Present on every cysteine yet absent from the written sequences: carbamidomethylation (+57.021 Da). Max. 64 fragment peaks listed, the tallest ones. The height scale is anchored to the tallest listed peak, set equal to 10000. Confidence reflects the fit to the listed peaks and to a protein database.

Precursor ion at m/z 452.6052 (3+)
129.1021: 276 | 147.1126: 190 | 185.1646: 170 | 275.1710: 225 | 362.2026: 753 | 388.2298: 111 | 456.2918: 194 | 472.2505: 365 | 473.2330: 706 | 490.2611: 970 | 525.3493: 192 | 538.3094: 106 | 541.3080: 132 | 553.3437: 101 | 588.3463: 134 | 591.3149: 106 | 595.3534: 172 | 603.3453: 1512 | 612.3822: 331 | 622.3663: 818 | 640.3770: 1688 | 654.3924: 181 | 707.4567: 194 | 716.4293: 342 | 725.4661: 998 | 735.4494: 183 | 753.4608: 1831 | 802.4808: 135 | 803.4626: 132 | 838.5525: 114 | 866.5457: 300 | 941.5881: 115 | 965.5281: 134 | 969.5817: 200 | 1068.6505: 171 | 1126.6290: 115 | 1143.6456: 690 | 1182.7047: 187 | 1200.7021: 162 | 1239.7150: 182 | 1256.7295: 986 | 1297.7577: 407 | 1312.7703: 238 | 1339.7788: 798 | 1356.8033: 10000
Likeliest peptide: VIRSPSLLQSGAK (firm)
Formula: C59H106N18O18
Precursor error: +0.4 ppm
Share of listed intensity explained: 51%
Bond coverage: 10 of 12
Protein match: Myb-binding protein 1A (MYBBP1A, Q9BQG0)
Assigned peaks: 147.1126 (y1); 275.1710 (y3); 362.2026 (y4); 490.2611 (y5); 603.3453 (y6); 716.4293 (y7); 803.4626 (y8); 1143.6456 (y11); 1256.7295 (y12); 456.2918 (b4); 553.3437 (b5); 640.3770 (b6); 753.4608 (b7); 866.5457 (b8); 129.1021 (y1-H2O); 472.2505 (y5-H2O); 473.2330 (y5-NH3); 1126.6290 (y11-NH3); 1239.7150 (y12-NH3); 622.3663 (b6-H2O); 735.4494 (b7-H2O); 185.1646 (a2); 525.3493 (a5); 612.3822 (a6); 725.4661 (a7); 838.5525 (a8)
Probable second peptide in the scan: RLRELTSIVNR [z=3] - 388.2298 (y3); 588.3463 (y5); 802.4808 (y7); 969.5817 (b8); 1068.6505 (b9); 1200.7021 (y10)

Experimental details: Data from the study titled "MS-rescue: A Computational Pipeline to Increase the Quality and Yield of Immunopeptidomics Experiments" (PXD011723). The sample material stems from Homo sapiens. The sample: strain: Jurkat; material: cells; health: T-cell acute lymphoblastic leukemia; treatment: lysis with Triton X-100; dose: 0.113% (w/v); detergent concentration: high relative to critical micelle concentration; extract: HLA class I immunoprecipitation (W6/32); fraction: pooled even fractions. The workflow contained no protease digestion step. For these measurements the instrument was Orbitrap Fusion Lumos.